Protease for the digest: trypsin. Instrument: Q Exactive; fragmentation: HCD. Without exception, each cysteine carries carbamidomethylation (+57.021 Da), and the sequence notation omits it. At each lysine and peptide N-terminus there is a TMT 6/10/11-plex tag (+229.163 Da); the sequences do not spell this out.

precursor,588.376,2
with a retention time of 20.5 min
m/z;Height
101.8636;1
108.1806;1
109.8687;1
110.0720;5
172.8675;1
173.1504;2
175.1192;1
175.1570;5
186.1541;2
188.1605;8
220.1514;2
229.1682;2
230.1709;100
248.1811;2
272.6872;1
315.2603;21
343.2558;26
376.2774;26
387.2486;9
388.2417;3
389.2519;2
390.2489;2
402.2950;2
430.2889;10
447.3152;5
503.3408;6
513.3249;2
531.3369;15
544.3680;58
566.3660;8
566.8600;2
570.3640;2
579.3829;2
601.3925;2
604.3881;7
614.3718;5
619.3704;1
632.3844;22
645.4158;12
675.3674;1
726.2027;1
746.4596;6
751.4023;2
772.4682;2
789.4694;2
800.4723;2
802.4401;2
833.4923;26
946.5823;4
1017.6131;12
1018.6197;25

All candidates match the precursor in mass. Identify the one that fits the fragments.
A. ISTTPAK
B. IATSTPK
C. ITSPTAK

Choice A (ISTTPAK). The b and y ions that match come to 11 for A, 4 for B and 7 for C.

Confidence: high, 99%
Interpreted peaks: tag ion 230.1709 | a1 315.2603 | b1 343.2558 | y1 376.2774 | a2 402.2950 | b2 430.2889 | y2 447.3152 | a3 503.3408 | b3-H2O 513.3249 | b3 531.3369 | y3 544.3680 | a4 604.3881 | b4-H2O 614.3718 | b4 632.3844 | y4 645.4158 | y5 746.4596 | b6 800.4723 | y6 833.4923